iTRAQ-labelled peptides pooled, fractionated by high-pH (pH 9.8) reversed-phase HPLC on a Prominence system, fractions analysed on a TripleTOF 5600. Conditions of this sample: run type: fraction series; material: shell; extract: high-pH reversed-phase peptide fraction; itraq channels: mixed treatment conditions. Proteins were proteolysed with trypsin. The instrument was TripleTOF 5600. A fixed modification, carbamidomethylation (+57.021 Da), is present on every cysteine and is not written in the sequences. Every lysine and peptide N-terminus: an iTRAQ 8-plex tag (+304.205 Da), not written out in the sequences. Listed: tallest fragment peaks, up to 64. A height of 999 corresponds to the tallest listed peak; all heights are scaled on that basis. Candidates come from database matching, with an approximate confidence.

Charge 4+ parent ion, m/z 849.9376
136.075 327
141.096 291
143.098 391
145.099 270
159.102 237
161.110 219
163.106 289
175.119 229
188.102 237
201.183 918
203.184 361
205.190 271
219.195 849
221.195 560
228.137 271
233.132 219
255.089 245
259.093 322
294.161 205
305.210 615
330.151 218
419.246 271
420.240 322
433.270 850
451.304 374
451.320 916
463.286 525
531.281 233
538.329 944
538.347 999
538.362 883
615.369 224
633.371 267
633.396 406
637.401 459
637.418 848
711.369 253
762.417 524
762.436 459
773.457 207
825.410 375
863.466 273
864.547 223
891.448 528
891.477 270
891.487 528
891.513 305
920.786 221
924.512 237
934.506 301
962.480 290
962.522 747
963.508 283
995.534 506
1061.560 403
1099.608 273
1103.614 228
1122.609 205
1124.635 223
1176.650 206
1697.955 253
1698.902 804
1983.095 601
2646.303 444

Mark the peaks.
136.075 Y immonium, 305.210 intact tag, 433.270 b1, 451.320 y1, 538.347 y2, 615.369 b3-H2O, 633.396 b3, 637.418 y3, 762.436 b4, 864.547 y5, 891.477 b5, 962.522 b6, 1061.560 b7, 1176.650 b8, 1698.902 p++, 1983.095 b13

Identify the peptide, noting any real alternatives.
QSLEEAVDSSSLKEEYENLVSK
Probability correct: 99%